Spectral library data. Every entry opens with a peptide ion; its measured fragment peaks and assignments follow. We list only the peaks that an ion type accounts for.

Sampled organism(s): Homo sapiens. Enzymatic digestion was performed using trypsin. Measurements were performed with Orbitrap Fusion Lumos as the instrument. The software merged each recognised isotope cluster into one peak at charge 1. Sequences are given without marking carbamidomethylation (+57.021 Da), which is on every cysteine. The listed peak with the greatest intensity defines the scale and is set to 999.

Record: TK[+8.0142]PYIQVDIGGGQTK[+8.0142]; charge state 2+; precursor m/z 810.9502
- 137.1163: 171 y1-H2O
- 220.1551: 37 b2-H2O
- 233.1282: 38 internal PY-CO
- 238.1640: 54 b2
- 261.1230: 49 internal PY
- 374.2086: 108 internal PYI
- 555.2998: 54 y6
- 611.3676: 43 b5
- 668.3839: 46 y7
- 783.4061: 82 y8
- 882.4823: 68 y9
- 1010.5362: 217 y10
- 1123.6215: 144 b10
- 1383.7371: 999 y13
- 1620.8944: 544 parent
Match probability: 99%

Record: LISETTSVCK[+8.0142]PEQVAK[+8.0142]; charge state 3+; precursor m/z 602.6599
- 137.1162: 50 y1-H2O
- 155.1268: 27 y1
- 189.0868: 37 internal TS
- 199.1802: 219 a2
- 217.0817: 19 internal SE
- 226.1641: 19 y2
- 227.1752: 59 b2
- 231.0979: 14 internal ET
- 679.3858: 59 y6
- 815.4954: 17 y7
- 975.5286: 45 y8
- 1074.5978: 20 y9
- 1161.6274: 12 y10
- 1262.6753: 33 y11
- 1363.7239: 105 y12
- 1492.7666: 53 y13
- 1561.7847: 31 y14-H2O
- 1579.7971: 999 y14
- 1692.8809: 115 y15
Match probability: 99%

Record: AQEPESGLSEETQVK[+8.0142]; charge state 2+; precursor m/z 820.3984
- 183.0764: 52 b2-NH3
- 200.1028: 209 b2
- 227.1025: 31 internal EP
- 230.1134: 11 internal TQ
- 258.1090: 19 internal QE
- 301.1509: 11 a3
- 312.1192: 30 b3-NH3
- 329.1459: 98 b3
- 483.3002: 15 y4
- 612.3450: 29 y5
- 647.3253: 34 y12-H2O^2
- 741.3880: 18 y6
- 828.4189: 122 y7
- 941.4992: 25 y8
- 998.5241: 96 y9
- 1085.5569: 139 y10
- 1214.5979: 67 y11
- 1311.6532: 999 y12
- 1422.6907: 19 y13-H2O
- 1440.6964: 107 y13
Match probability: 99%

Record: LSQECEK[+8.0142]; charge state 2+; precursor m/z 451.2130
- 137.1165: 108 y1-H2O
- 155.1271: 115 y1
- 173.1282: 295 a2
- 183.1122: 73 b2-H2O
- 201.1236: 175 b2
- 444.1998: 88 y3
- 573.2419: 161 y4
- 684.2727: 139 y5-NH3
- 701.3006: 186 y5
- 770.3273: 112 y6-H2O
- 788.3345: 999 y6
Match probability: 99%

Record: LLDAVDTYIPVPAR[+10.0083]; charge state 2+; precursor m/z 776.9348
- 136.0756: 27 imm Y
- 185.1274: 22 y1
- 187.0712: 17 internal DA
- 199.1802: 150 a2
- 227.1749: 82 b2
- 286.1397: 57 internal DAV
- 300.1554: 46 internal LDA
- 342.2022: 199 b3
- 353.2171: 132 y3
- 385.2450: 30 a4
- 399.2240: 99 internal LDAV
- 401.1661: 27 internal DAVD
- 413.2396: 169 b4
- 484.3129: 31 a5
- 512.3085: 52 b5
- 549.3387: 674 y5
- 662.4233: 289 y6
- 728.3839: 19 b7
- 825.4872: 263 y7
- 873.4353: 22 b8-H2O
- 891.4459: 52 b8
- 926.5349: 252 y8
- 986.5162: 14 b9-H2O
- 1004.5328: 21 b9
- 1023.5581: 57 y9-H2O
- 1041.5620: 999 y9
- 1122.6283: 16 y10-H2O
- 1140.6299: 307 y10
- 1211.6675: 128 y11
- 1326.6941: 392 y12
Match probability: 99%

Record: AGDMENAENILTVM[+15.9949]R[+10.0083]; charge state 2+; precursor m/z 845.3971
- 244.0927: 444 b3
- 332.1615: 431 y2
- 431.2296: 190 y3
- 468.2780: 191 y4-CH4SO
- 532.2794: 804 y4
- 627.3467: 526 y5-H2O
- 645.3625: 775 y5
- 758.4471: 427 y6
- 872.4915: 327 y7
- 915.3064: 189 b9-NH3
- 1001.5317: 779 y8
- 1072.5707: 698 y9
- 1122.6196: 472 y10-CH4SO
- 1186.6157: 999 y10
- 1315.6501: 460 y11
Match probability: 99%